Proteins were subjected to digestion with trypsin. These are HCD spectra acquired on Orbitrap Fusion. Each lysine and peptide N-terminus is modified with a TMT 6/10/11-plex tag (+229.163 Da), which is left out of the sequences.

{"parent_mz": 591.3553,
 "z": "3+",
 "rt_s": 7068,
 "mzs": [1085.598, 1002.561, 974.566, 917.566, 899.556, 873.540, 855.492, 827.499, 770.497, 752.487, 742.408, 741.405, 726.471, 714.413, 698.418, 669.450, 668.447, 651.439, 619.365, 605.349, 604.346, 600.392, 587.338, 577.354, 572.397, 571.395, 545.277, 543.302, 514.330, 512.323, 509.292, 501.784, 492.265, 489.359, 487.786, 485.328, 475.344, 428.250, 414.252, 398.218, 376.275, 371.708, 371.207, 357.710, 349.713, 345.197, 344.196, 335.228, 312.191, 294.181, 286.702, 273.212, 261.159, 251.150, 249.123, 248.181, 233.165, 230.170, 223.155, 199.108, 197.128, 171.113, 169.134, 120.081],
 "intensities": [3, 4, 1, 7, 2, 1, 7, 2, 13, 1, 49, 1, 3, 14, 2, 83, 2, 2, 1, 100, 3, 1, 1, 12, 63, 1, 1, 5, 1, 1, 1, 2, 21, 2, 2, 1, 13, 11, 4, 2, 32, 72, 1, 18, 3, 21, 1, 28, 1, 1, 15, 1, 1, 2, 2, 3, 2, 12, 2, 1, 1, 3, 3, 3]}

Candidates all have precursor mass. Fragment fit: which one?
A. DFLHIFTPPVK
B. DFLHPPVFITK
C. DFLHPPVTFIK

The answer is A. Count the b and y ions that match: 17 for A, 6 for B and 7 for C.

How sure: 0.99
Fragment assignments: 376.28 y1, 475.34 y2, 572.40 y3, 286.70 y3++, 669.45 y4, 335.23 y4++, 770.50 y5, 917.57 y6, 345.20 b1, 492.27 b2, 605.35 b3, 742.41 b4, 371.71 b4++, 855.49 b5, 428.25 b5++, 1002.56 b6, 501.78 b6++, 651.44 y4-H2O, 752.49 y5-H2O, 899.56 y6-H2O, 587.34 b3-H2O, 1085.60 b7-H2O, 543.30 b7-H2O++, 577.35 a3, 714.41 a4, 827.50 a5, 974.57 a6, 169.13 internal-PV-CO, 171.11 internal-TP-CO, 197.13 internal-PV, 199.11 internal-TP, 223.16 internal-LH-CO, 233.17 internal-FL-CO, 249.12 internal-FT, 251.15 internal-LH, 261.16 internal-FL, 294.18 internal-PPV, 398.22 internal-FLH, 120.08 imm. F, 230.17 intact tag